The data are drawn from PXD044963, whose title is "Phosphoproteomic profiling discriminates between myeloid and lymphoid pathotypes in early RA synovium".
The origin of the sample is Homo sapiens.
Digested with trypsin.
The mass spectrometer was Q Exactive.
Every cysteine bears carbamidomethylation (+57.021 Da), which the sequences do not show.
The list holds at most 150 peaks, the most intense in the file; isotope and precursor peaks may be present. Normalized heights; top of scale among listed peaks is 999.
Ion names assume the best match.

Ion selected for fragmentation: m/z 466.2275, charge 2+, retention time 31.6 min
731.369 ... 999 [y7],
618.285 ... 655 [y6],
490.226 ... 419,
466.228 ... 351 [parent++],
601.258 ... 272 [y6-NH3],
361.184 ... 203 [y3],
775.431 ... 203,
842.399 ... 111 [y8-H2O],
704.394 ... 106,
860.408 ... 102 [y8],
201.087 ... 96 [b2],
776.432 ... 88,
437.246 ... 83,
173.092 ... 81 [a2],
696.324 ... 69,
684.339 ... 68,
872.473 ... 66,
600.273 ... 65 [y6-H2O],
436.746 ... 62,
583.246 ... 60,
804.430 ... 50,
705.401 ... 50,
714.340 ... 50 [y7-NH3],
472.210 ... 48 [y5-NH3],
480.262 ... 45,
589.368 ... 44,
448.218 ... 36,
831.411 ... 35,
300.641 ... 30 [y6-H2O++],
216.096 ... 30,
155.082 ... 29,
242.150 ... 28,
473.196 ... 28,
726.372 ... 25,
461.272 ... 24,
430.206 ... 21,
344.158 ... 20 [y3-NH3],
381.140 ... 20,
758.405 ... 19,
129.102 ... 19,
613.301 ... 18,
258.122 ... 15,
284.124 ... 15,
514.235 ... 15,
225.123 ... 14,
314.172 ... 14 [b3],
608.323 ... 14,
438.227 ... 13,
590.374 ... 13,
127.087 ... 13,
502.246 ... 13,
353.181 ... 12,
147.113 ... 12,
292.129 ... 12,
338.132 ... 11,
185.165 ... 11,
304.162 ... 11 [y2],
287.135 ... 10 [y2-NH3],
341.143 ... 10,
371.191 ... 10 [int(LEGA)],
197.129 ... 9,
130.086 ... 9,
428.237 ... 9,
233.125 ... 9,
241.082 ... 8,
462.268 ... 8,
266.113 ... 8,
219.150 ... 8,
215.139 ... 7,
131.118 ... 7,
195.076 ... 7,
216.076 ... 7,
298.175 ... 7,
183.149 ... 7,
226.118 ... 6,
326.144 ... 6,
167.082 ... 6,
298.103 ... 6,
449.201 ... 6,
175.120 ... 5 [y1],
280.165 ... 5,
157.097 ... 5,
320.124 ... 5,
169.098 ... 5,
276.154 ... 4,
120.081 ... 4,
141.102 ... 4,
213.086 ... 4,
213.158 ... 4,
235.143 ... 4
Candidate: AELEGAGER (0.99)
PTMs: none | Calculated mass: 930.4407 Da | Taxon: Homo sapiens | Order taken from the database: E4-A6